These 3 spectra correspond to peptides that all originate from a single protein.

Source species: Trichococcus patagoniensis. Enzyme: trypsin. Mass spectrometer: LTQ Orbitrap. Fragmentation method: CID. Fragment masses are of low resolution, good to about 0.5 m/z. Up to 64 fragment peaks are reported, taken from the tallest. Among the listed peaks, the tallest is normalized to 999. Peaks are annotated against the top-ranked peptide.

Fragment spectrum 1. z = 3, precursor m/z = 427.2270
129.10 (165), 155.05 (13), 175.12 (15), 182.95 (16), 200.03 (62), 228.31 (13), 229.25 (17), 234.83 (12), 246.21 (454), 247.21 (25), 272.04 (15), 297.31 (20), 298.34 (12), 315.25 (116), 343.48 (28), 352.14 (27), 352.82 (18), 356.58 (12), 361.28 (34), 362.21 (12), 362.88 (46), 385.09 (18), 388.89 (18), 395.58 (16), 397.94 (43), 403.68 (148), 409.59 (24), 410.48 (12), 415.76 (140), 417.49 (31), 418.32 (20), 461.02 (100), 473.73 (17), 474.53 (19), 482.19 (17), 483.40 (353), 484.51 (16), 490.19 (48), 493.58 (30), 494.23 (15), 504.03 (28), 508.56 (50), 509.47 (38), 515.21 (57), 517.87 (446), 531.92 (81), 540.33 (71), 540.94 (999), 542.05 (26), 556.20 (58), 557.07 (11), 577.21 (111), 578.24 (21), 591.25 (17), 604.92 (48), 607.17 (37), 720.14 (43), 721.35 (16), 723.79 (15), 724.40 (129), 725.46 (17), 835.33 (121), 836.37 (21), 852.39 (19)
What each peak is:
200.03 → b2
246.21 → y2
315.25 → b3
352.14 → b6^2+
361.28 → y3
362.21 → y3 isotope
362.88 → y6^2+
403.68 → y10^3+
483.40 → y8^2+
490.19 → y4
517.87 → b9^2+
531.92 → y9-H2O^2+
540.94 → y9^2+
556.20 → b5
557.07 → b5 isotope
577.21 → y5
578.24 → y5 isotope
604.92 → y10^2+
724.40 → y6
725.46 → y6 isotope
835.33 → y7-NH3
836.37 → y7-NH3 isotope
Peptide call: AKDIKFSEDAR (0.99)

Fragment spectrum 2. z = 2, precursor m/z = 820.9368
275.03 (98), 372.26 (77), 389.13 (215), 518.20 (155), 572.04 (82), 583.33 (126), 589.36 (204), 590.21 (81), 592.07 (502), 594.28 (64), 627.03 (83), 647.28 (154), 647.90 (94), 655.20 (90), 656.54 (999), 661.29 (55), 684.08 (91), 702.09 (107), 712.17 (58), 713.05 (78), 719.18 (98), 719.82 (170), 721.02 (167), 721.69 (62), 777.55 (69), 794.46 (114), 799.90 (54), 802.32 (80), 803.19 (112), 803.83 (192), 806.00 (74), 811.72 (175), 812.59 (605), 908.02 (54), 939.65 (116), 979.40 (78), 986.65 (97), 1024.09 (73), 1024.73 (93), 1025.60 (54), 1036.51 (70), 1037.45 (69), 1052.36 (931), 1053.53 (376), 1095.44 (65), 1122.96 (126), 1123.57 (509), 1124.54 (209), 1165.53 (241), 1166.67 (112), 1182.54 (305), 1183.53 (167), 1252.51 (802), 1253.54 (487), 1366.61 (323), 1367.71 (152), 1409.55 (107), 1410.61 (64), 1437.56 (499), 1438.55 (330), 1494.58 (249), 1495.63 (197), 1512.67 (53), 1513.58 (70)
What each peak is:
275.03 → y3
372.26 → y4-NH3
389.13 → y4
518.20 → y5
572.04 → y6-NH3
589.36 → y6
590.21 → y6 isotope
592.07 → y11^2+
627.03 → b11^2+ or a6
647.28 → y12-H2O^2+
655.20 → b6
656.54 → y12^2+
702.09 → y7
777.55 → y14^2+
794.46 → b7-NH3
811.72 → precursor-H2O^2+
939.65 → b8
986.65 → y9
1052.36 → b9
1053.53 → b9 isotope
1095.44 → a10
1123.57 → b10
1124.54 → b10 isotope
1165.53 → y11-NH3
1166.67 → y11-NH3 isotope
1182.54 → y11
1183.53 → y11 isotope
1252.51 → b11
1253.54 → b11 isotope
1366.61 → b12
1367.71 → b12 isotope
1437.56 → b13
1438.55 → b13 isotope
1494.58 → b14
1495.63 → b14 isotope
Peptide call: SLEEPVRQIAENAGK (0.99)

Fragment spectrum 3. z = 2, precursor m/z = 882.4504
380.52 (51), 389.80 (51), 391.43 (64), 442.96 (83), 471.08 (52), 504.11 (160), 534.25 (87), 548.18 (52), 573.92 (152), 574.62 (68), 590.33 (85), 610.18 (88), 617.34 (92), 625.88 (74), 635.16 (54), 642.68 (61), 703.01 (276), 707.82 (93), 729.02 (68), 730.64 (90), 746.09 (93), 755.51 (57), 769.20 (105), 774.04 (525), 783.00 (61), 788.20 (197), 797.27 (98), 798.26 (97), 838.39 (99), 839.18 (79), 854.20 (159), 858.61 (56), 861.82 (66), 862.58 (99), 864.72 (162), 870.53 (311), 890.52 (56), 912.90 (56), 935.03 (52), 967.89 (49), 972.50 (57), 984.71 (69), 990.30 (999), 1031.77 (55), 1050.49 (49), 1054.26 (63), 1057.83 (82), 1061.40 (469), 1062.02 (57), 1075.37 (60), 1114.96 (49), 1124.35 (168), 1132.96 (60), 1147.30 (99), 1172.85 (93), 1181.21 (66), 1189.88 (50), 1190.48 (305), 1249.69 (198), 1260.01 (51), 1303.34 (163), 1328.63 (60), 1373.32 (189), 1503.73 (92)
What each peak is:
442.96 → b4-H2O
504.11 → y4
573.92 → b5
617.34 → y5
703.01 → b6
707.82 → y12-H2O^2+
746.09 → a7
774.04 → b7
972.50 → y8-H2O
990.30 → y8
1061.40 → y9
1147.30 → b10
1190.48 → y10
1303.34 → y11
1373.32 → b12
1503.73 → y13
Peptide call: MEAELEAPYILITDR (0.99)

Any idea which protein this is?
Chaperonin GroEL (groEL, A0A2T5I8C0).

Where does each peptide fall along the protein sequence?
AKDIKFSEDAR (2-12), MEAELEAPYILITDR (209-223), SLEEPVRQIAENAGK (443-457).

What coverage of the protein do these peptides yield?
41 out of 537 residues (8%).